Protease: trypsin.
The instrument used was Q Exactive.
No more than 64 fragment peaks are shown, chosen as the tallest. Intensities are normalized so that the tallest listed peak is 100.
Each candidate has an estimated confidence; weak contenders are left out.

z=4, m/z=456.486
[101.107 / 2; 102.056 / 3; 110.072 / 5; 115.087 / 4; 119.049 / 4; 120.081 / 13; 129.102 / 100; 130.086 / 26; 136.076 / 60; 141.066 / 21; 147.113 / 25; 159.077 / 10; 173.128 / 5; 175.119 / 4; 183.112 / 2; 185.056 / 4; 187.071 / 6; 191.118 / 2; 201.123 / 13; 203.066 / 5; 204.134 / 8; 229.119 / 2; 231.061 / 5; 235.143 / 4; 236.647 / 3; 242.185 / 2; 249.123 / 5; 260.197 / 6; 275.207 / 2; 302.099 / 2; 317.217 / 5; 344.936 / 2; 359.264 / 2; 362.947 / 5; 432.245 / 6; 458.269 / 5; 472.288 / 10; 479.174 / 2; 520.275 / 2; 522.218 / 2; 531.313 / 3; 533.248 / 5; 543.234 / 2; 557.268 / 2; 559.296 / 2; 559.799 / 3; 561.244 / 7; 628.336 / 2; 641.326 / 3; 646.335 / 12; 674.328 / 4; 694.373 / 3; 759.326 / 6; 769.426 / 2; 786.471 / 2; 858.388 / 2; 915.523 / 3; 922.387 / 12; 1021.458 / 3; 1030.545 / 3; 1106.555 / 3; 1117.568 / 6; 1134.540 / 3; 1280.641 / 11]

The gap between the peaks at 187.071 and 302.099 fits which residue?
The peaks are 115.028 apart, matching aspartate (D) with residue mass 115.027.

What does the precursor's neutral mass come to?
From (m/z − 1.00728) × 4 we get 1821.915 Da.

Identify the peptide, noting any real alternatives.
ADDLKYSDEGVRDVLK (very high, 99%)

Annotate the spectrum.
ion	m/z
Imm-K	101.107
Imm-E	102.056
y1-H2O	129.102
y1-NH3	130.086
Imm-Y	136.076
y1	147.113
a2	159.077
b2	187.071
y2-H2O	242.185
y2	260.197
b3	302.099
y3	359.264
y8^2+	458.269
DLKY internal	520.275
y10^2+	559.296
y7	786.471
y8	915.523
y9	1030.545
y10	1117.568
y11	1280.641